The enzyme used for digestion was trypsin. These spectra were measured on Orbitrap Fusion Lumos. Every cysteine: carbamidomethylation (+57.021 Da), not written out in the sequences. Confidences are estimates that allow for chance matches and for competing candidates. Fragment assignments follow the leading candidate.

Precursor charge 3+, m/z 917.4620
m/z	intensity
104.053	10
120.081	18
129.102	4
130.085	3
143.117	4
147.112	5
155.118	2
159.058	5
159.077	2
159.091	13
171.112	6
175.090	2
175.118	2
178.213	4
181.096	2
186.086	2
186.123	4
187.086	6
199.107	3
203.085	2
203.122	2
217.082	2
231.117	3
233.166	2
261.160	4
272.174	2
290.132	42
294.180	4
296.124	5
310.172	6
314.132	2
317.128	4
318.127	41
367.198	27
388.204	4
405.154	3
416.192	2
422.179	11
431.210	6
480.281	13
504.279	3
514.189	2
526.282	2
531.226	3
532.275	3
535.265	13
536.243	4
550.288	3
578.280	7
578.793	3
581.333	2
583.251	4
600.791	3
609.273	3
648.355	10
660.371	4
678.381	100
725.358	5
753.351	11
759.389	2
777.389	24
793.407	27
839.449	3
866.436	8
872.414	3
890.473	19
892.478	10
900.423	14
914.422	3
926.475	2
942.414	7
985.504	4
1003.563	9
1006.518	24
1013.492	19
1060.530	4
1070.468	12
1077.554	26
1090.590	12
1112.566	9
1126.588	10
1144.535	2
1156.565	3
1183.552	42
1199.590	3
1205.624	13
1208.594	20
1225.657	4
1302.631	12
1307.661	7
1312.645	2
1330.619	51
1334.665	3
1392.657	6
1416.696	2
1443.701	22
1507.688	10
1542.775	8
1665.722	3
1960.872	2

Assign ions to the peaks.
immonium M: 104.053
immonium F: 120.081
y1-18: 129.102
y1-17: 130.085
int GL-28: 143.117
y1: 147.112
int SA: 159.077
immonium W: 159.091
int GL: 171.112
int MA-28: 175.090
int PT-18: 181.096
int AN: 186.086
int PT: 199.107
int MA: 203.085
int VM-28: 203.122
int VM: 231.117
int LF-28: 233.166
int LF: 261.160
a2: 290.132
int DPT-18: 296.124
y2: 310.172
int DPT: 314.132
int MAN: 317.128
b2: 318.127
y3: 367.198
y7-18^2: 388.204
int VMAN: 416.192
b3: 431.210
y4: 480.281
int PTIGY: 532.275
y5: 581.333
y6-18: 660.371
y6: 678.381
y7: 793.407
y8: 892.478
a8: 914.422
b8: 942.414
y9: 1006.518
y10-17: 1060.530
b10: 1070.468
y10: 1077.554
b11: 1183.552
y11: 1208.594
b24^2: 1302.631
y12: 1307.661
b12: 1330.619
b13: 1443.701
b14: 1542.775

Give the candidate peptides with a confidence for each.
{"MWISSAEHAGLFLVMANVDPTIGYK": "99%"}

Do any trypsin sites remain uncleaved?
It has none.

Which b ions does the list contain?
b2, b3, b8, b10, b11, b12, b13, b14 and b24.